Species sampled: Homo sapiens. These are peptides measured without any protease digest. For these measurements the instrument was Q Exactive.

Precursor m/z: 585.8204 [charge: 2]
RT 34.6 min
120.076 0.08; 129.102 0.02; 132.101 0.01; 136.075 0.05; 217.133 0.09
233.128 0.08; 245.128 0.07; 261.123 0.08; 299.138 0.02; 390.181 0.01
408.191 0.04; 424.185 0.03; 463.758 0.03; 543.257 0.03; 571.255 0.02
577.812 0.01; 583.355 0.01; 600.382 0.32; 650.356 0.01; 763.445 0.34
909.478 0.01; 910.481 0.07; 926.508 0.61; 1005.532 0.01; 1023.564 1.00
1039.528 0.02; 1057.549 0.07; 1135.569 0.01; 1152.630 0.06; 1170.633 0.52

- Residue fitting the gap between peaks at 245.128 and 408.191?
  Observed difference: 163.063. Matching residue: tyrosine (Y). Residue mass: 163.063.

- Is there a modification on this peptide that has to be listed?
  No.

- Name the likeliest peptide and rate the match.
  FPYYPRKSL
Assignment confidence: firm
Lower-ranked matches: none

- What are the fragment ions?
  132.101 (y1), 600.382 (y5), 763.445 (y6), 926.508 (y7), 463.758 (y7++), 1023.564 (y8), 245.128 (b2), 408.191 (b3), 571.255 (b4), 1039.528 (b8), 583.355 (y5-NH3), 909.478 (y7-NH3), 390.181 (b3-H2O), 217.133 (a2), 543.257 (a4), 1170.633 (p), 233.128 (int(PY-CO)), 261.123 (int(PY)), 424.185 (int(PYY)), 136.075 (immonium Y)